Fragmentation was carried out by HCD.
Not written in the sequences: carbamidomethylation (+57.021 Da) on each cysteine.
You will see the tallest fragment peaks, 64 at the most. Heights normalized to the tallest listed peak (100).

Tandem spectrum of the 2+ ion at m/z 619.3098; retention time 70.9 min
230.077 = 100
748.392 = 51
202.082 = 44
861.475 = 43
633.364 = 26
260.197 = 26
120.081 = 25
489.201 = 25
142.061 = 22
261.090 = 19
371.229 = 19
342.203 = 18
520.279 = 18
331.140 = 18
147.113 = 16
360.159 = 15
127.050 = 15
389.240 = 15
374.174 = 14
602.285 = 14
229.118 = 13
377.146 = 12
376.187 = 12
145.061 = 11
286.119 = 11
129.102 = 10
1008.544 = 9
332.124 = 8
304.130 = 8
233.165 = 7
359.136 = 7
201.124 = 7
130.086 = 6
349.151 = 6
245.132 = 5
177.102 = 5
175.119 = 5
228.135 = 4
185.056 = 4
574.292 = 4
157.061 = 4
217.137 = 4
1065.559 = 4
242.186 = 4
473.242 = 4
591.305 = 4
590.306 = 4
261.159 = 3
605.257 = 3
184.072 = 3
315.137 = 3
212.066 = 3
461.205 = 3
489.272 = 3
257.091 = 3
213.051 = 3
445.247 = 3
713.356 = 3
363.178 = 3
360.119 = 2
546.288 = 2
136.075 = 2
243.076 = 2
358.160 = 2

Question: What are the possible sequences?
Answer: [Carbamyl]-EGFLDIMEIK (99%)

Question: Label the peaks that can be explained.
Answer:
y1	147.113
y2	260.197
y3	389.240
y4	520.279
y5	633.364
y6	748.392
y7	861.475
y8	1008.544
y9	1065.559
b2	230.077
b3	377.146
b5	605.257
y1-H2O	129.102
y1-NH3	130.086
y2-H2O	242.186
y3-H2O	371.229
b2-H2O	212.066
b3-H2O	359.136
a1	145.061
a2	202.082
a3	349.151
int(LD-CO)	201.124
int(IM-CO)	217.137
int(LD)	229.118
int(FL-CO)	233.165
int(IM)	245.132
int(ME)	261.090
int(FL)	261.159
int(LDI)	342.203
int(DIM)	360.159
int(IME)	374.174
int(FLD)	376.187
int(LDIM)	473.242
int(DIME)	489.201
int(FLDI)	489.272
F immonium	120.081

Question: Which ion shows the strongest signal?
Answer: m/z 230.077 is due to b2, that is, the first 2 residues (EG), charge 1+.